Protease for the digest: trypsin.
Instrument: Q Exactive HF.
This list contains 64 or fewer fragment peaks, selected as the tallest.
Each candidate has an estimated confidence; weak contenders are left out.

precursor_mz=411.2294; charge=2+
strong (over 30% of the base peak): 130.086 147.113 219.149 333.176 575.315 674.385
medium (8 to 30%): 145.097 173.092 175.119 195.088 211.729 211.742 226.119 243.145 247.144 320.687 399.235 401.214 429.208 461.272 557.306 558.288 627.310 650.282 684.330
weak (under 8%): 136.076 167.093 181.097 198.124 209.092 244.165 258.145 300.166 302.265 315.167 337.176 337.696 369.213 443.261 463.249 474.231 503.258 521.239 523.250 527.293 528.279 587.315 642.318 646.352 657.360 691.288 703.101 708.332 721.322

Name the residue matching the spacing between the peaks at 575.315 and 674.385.
Difference 99.070, in line with valine (V) (residue mass 99.068).

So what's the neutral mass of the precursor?
820.444 Da, calculated as (m/z − 1.00728) × 2.

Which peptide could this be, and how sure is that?
FVNKGEK
Est. probability: 0.99

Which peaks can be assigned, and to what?
y1-17 130.086
y1 147.113
a2 219.149
int(NK) 243.145
b2 247.144
y2-18 258.145
int(NKG) 300.166
y3-18 315.167
y3 333.176
y6^2+ 337.696
int(VNKG) 399.235
int(NKGE) 429.208
y4-18 443.261
y4 461.272
y5-18 557.306
y5-17 558.288
y5 575.315
y6-17 657.360
y6 674.385

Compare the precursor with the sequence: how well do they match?
The m/z should be 411.2294 in theory, so the error is -0.1 ppm.